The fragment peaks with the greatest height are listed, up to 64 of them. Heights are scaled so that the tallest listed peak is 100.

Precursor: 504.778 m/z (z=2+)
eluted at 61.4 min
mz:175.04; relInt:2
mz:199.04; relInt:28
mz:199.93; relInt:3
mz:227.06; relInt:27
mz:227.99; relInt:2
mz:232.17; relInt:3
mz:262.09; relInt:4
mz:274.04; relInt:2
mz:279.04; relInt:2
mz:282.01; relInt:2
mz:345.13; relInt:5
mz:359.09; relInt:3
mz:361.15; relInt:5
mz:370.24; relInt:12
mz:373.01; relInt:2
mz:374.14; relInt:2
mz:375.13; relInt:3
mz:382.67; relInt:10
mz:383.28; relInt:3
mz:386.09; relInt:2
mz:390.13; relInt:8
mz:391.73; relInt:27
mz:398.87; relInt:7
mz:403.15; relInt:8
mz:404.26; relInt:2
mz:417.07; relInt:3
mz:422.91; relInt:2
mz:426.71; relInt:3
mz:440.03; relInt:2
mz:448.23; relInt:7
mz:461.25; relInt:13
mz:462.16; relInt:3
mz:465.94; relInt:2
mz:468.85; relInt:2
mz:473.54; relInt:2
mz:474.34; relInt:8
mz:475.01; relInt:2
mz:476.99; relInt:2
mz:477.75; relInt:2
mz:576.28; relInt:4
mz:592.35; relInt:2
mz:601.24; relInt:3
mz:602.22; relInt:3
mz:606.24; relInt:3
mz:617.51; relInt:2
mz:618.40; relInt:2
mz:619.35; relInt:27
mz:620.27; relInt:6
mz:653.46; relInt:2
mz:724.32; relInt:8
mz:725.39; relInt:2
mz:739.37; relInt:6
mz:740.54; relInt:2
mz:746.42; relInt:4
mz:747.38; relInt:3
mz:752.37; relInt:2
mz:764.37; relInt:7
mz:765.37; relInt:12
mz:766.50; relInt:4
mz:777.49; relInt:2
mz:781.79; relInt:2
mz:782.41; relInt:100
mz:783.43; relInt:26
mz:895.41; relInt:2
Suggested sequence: LLYDTK(carb)GR [85%]
Mods: carbamylation on K6
Theoretical neutral mass: 1007.5400 Da
Matched intensity: 67%
Cleavages seen: 6 of 7
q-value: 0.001
Measured neutral mass: 1007.541 Da
Order not shown by the fragments: D4-T5
Annotated peaks: 175.04 [y1], 232.17 [y2], 403.15 [y3], 619.35 [y5], 782.41 [y6], 391.73 [y6^2+], 448.23 [y7^2+], 227.06 [b2], 390.13 [b3], 606.24 [b5], 601.24 [y5-18], 764.37 [y6-18], 765.37 [y6-17], 382.67 [y6-18^2+], 199.04 [a2], 404.26 [y3 isotope], 620.27 [y5 isotope], 766.50 [y6-17 isotope], 783.43 [y6 isotope]

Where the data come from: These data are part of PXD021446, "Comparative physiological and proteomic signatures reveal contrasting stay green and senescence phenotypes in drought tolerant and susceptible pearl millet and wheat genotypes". The study's record names Triticum aestivum and [Pennisetum] glaucum subsp. monodii. Comparative physiological and proteomic study of drought stress responses in drought-tolerant and susceptible genotypes of pearl millet (843-22B, ICTP8203) and wheat (White Fife, TRI 5630). Roots, leaves and seeds were collected from well-watered control and drought-stressed plants with four biological replicates per condition to define stay-green and senescence proteome signatures. Conditions of this sample: extract: total protein, SDS-PAGE pre-fractionated, in-gel tryptic digest. The protease used was trypsin. Fragmentation: CID; instrument: LTQ Orbitrap Elite. MS2 resolution: low (0.5 m/z tolerance).